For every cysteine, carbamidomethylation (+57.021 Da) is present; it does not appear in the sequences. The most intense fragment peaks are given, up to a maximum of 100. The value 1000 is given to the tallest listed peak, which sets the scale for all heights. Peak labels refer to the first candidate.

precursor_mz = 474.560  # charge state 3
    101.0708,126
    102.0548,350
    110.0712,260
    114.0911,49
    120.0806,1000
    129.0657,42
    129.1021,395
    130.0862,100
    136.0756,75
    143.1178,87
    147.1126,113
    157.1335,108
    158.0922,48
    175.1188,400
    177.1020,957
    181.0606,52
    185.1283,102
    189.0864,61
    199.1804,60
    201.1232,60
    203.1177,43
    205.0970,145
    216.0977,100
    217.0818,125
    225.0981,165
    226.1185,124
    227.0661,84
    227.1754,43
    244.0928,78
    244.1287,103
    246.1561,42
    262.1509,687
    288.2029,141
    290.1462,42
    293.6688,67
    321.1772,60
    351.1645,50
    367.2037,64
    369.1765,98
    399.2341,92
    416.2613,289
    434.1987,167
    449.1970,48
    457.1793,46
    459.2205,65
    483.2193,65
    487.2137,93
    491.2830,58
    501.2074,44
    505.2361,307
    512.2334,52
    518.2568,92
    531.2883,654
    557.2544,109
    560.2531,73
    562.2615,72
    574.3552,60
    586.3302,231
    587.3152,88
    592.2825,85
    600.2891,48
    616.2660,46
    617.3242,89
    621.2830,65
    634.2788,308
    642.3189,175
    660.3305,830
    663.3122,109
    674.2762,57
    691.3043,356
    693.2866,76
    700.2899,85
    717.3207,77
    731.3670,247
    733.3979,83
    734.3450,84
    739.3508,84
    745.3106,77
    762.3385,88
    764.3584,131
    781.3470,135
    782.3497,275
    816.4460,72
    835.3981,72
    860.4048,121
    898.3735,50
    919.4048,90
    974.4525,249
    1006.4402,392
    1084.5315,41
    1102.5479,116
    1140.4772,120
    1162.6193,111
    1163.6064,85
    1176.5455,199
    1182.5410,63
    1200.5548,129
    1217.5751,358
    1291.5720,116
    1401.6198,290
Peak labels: 175.12 [y(1)], 288.20 [y(2)], 416.26 [y(3)], 531.29 [y(4)], 660.33 [y(5)], 731.37 [y(6)], 860.40 [y(7)], 974.45 [y(8)], 1102.55 [y(9)], 1217.58 [y(10)], 205.10 [b(2)], 562.26 [b(5)], 691.30 [b(6)], 762.34 [b(7)], 158.09 [y(1)-NH3], 399.23 [y(3)-NH3], 642.32 [y(5)-H2O], 1084.53 [y(9)-H2O], 1200.55 [y(10)-NH3], 600.29 [y(10)-H2O++], 216.10 [b(4)-NH3++], 674.28 [b(6)-NH3], 745.31 [b(7)-NH3], 177.10 [a(2)], 663.31 [a(6)], 734.35 [a(7)], 244.09 [internal NE], 244.13 [internal DK], 487.21 [internal DKNE], 505.24 [internal FDKN], 101.07 [immonium Q], 102.05 [immonium E], 120.08 [immonium F]
Putative peptide: GFDKNEAEDQIR, 0.99
Mods: none; Formula: C59H92N18O23; Matched intensity: 51%

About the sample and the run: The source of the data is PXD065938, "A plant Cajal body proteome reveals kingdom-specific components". Species: Nicotiana benthamiana. Recorded for this sample: material: leaf nuclear fractions and isolated Cajal bodies; extract: fluorescence-activated sorted nuclei and particles, crosslink reversed; method: label-free, Orbitrap Exploris 480, top20 HCD; pooled peak list. The protein sample was treated with trypsin for digestion. Note that fragments of known charge are reported as if singly charged.